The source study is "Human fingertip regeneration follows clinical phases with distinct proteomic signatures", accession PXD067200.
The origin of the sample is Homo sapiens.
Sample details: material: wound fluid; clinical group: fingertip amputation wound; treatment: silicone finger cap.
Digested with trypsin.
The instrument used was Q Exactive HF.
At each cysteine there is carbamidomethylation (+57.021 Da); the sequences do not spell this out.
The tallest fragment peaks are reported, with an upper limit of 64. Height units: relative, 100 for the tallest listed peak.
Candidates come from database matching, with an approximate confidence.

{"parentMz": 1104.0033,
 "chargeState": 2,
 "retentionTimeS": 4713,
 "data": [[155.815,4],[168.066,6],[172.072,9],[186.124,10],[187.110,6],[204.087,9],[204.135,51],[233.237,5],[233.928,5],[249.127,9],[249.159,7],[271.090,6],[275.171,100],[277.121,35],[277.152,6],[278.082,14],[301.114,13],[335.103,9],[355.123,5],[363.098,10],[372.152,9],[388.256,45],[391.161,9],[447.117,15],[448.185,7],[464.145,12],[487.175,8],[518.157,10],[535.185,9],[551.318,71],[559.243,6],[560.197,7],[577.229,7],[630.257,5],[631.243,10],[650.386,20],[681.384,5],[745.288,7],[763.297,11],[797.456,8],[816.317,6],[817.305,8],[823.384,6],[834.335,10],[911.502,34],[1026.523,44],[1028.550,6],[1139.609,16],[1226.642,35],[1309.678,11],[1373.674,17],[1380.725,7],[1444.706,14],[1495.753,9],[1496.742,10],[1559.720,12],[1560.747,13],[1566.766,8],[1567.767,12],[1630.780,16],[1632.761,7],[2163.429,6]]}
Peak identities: 204.135 y2 +GK, 275.171 y3 +A, 388.256 y4 +I, 551.318 y5 +Y, 650.386 y6 +V, 797.456 y7 +F, 911.502 y9 +GG, 1026.523 y10 +D, 1139.609 y11 +L, 1226.642 y12 +S, 1373.674 y13 +M(+15.99), 1444.706 y14 +A, 1630.780 y16 +AD, 277.121 b2 +IM(+31.99), 391.161 b3 +N, 448.185 b4 +G, 577.229 b5 +E, 763.297 b7 +AD, 834.335 b8 +A, 186.124 y2-18, 187.110 y2-17, 1309.678 y13-64, 1380.725 y14-64, 560.197 b5-17, 630.257 b6-18, 631.243 b6-17, 745.288 b7-18, 816.317 b8-18, 817.305 b8-17, 249.127 a2, 172.072 internal NG, 249.159 internal YI-28, 277.152 internal YI, 278.082 internal M(+31.99)N, 301.114 internal NGE, 335.103 internal M(+31.99)NG, 372.152 internal NGEA, 464.145 internal M(+31.99)NGE
Ranked matches:
  IM(+31.99)NGEADAM(+15.99)SLDGGFVYIAGK: 85%
  something else: 15%
PTMs: dioxidation on M2 and oxidation on M9
Formula: C94H147N23O34S2
Monoisotopic mass: 2205.9922 Da
Mass error: -0.1 ppm
Explained intensity: 79%
Bonds covered: 16 of 20
Protein match: Serotransferrin (TF, P02787)
Protein positions: 400-420
Protein's organism: Homo sapiens
Order taken from the database: I1-M2, A6-D7, G20-K21